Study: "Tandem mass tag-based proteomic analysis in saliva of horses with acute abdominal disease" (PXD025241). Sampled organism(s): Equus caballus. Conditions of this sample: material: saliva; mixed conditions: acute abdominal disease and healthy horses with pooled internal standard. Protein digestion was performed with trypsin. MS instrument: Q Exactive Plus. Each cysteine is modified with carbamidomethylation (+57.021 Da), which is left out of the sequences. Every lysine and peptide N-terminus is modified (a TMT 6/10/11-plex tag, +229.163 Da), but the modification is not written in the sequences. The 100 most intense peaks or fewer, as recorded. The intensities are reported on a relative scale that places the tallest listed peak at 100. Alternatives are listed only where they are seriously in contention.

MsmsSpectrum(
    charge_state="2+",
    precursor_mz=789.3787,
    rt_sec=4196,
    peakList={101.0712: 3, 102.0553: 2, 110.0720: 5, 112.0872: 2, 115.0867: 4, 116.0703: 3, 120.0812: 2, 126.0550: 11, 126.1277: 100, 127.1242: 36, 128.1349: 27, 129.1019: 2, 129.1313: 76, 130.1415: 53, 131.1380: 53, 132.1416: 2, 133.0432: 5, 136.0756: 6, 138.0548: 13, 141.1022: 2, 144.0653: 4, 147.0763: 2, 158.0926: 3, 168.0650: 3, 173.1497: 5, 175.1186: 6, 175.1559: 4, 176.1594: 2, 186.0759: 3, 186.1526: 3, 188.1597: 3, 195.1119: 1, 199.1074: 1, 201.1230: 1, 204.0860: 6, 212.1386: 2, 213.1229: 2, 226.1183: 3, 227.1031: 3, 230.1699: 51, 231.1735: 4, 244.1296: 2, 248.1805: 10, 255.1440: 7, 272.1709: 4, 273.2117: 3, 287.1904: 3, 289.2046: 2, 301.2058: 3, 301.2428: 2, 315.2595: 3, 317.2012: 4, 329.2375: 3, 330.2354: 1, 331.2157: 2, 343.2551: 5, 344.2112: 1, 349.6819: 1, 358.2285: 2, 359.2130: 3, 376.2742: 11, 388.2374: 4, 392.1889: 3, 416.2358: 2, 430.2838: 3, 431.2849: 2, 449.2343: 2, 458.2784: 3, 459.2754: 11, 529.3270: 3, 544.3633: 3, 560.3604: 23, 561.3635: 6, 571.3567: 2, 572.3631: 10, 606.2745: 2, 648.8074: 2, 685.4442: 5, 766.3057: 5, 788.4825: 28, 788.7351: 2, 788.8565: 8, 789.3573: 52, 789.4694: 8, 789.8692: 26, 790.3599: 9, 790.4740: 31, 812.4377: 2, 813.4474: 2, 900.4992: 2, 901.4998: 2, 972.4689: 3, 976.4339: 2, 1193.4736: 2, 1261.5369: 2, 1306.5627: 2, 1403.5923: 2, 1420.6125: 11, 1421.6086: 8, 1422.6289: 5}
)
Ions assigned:
- 175.12: y1
- 272.17: y2
- 812.44: y7
- 972.47: y8
- 1261.54: y10
- 317.20: b1
- 606.27: b3
- 766.31: b4
- 976.43: b6
- 1193.47: b8
- 1306.56: b9
- 158.09: y1-NH3
- 255.14: y2-NH3
- 349.68: y6-NH3 2+
- 289.20: a1
- 449.23: a2
- 102.06: immonium E
- 112.09: immonium R-NH3
- 133.04: immonium C(cam)
- 230.17: whole tag
- 126.13: tag reporter
- 127.12: tag reporter
- 128.13: tag reporter
- 129.13: tag reporter
- 130.14: tag reporter
- 131.14: tag reporter
- 132.14: tag reporter isotope
- 231.17: whole tag isotope
- 813.45: y7 isotope
Rank 1: SCECPLCGLPR
Estimated confidence: 90%
Competing matches: none
Modifications: only the fixed ones | Formula: C61[13C]4H109N18[15N]O20S3 | Precursor error: +4.2 ppm | Bonds covered: 7 of 10 | Order not fixed by the main ion series: C2-E3, P5-L6, C7-G8